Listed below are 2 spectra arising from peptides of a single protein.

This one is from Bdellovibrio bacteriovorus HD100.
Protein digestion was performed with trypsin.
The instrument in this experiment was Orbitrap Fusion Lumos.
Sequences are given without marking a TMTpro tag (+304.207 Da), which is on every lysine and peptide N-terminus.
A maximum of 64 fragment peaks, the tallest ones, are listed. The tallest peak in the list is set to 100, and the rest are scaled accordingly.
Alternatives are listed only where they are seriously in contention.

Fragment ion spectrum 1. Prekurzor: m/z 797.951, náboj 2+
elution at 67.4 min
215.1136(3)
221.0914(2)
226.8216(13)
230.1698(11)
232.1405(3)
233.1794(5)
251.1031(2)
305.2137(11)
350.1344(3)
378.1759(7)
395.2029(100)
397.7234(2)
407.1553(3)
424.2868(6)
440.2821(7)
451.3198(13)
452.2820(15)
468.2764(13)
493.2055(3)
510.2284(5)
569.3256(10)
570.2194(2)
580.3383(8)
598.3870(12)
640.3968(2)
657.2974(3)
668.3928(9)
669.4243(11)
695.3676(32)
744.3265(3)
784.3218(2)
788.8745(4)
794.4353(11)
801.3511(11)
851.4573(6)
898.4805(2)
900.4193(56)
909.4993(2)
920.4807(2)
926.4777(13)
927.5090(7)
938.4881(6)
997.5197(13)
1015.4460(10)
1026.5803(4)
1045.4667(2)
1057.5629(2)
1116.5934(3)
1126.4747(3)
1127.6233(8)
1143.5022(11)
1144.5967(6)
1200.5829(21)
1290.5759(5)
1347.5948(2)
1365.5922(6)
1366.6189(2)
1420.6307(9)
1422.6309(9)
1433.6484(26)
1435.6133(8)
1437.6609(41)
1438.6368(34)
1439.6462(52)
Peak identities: 451.3198 -> y1 +K; 598.3870 -> y2 +F; 669.4243 -> y3 +A; 927.5090 -> y5 +EE; 1026.5803 -> y6 +V; 1127.6233 -> y7 +T; 468.2764 -> b1 +Y; 569.3256 -> b2 +T; 668.3928 -> b3 +V; 926.4777 -> b5 +EE; 997.5197 -> b6 +A; 909.4993 -> y5-H2O; 440.2821 -> a1; 640.3968 -> a3; 898.4805 -> a5; 305.2137 -> cleaved tag
Assignment: YTVEEAFK
Conf.: near certain, 99%
Another precursor seems to contribute: FQDVGSFDYGR, 2+, precursor 797.89. Ions: 232.1405 -> y2; 395.2029 -> y3; 510.2284 -> y4; 580.3383 -> b2; 657.2974 -> y5; 695.3676 -> b3; 744.3265 -> y6; 794.4353 -> b4; 801.3511 -> y7; 851.4573 -> b5; 900.4193 -> y8; 938.4881 -> b6; 1015.4460 -> y9; 1143.5022 -> y10; 1200.5829 -> b8

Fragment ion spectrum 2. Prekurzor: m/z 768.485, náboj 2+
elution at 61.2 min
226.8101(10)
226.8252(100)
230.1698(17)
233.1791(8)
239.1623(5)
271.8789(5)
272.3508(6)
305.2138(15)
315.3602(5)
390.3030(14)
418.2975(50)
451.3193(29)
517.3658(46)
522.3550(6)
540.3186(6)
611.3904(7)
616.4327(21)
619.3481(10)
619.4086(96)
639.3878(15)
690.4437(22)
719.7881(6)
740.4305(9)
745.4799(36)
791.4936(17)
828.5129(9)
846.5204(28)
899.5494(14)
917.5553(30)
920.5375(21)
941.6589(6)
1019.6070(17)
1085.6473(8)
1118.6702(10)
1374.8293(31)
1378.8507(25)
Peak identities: 451.3193 -> y1 +K; 522.3550 -> y2 +A; 619.4086 -> y3 +P; 690.4437 -> y4 +A; 791.4936 -> y5 +T; 920.5375 -> y6 +E; 1019.6070 -> y7 +V; 1118.6702 -> y8 +V; 418.2975 -> b1 +L; 517.3658 -> b2 +V; 616.4327 -> b3 +V; 745.4799 -> b4 +E; 846.5204 -> b5 +T; 917.5553 -> b6 +A; 1085.6473 -> b8 +PA; 828.5129 -> b5-H2O; 899.5494 -> b6-H2O; 390.3030 -> a1; 305.2138 -> cleaved tag
Assignment: LVVETAPAK
Conf.: near certain, 99%

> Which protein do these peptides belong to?
Large ribosomal subunit protein uL1 (rplA, Q6MJ04).

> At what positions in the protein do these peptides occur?
YTVEEAFK (19-26), LVVETAPAK (27-35).

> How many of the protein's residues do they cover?
17 of 234 amino acid residues (7%).